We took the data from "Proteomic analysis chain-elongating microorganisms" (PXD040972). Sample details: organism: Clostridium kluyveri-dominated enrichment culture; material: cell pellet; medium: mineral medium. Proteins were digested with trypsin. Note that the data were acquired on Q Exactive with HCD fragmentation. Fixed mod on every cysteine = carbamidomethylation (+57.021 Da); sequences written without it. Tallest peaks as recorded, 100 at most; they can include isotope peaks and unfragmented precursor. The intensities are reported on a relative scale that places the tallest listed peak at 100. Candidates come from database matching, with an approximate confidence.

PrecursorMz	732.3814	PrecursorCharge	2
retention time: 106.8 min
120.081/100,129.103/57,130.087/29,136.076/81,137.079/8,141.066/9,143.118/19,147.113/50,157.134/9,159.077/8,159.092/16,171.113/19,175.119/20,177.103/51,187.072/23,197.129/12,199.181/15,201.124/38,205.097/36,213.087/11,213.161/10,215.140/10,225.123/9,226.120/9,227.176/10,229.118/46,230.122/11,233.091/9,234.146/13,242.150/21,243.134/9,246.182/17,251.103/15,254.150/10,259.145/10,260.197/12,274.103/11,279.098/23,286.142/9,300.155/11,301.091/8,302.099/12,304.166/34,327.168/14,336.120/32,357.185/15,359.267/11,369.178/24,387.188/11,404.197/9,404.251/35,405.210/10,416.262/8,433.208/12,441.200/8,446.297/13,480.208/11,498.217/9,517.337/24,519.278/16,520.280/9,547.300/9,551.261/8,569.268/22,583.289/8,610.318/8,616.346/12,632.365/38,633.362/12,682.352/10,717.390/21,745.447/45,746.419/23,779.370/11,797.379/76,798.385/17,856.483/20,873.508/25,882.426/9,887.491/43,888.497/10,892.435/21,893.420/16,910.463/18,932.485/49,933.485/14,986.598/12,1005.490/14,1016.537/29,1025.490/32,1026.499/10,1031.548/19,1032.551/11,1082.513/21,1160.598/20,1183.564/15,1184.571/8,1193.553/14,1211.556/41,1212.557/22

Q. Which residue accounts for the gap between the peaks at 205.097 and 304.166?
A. The gap amounts to 99.069; the matching residue is valine (V) at residue mass 99.068.

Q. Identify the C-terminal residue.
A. Lysine, K.

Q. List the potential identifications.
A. GFVEVWNLDGSLK (99%)

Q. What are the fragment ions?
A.
ion	m/z
y1	147.113
y2	260.197
y4	404.251
y5	519.278
y6	632.365
y8	932.485
y9	1031.548
y10	1160.598
b2	205.097
b3	304.166
b4	433.208
y1-H2O	129.103
y1-NH3	130.087
a2	177.103
internal-LDG	286.142
imm. F	120.081
imm. W	159.092
y5 isotope	520.280
y8 isotope	933.485
y9 isotope	1032.551

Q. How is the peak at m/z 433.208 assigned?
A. The peak at m/z 433.208 is the ion b4, which here means the first 4 residues (GFVE), charge 1+.

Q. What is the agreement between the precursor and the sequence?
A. By calculation the m/z is 732.3801, which means an error of +1.8 ppm.

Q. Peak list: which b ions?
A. b2, b3 and b4.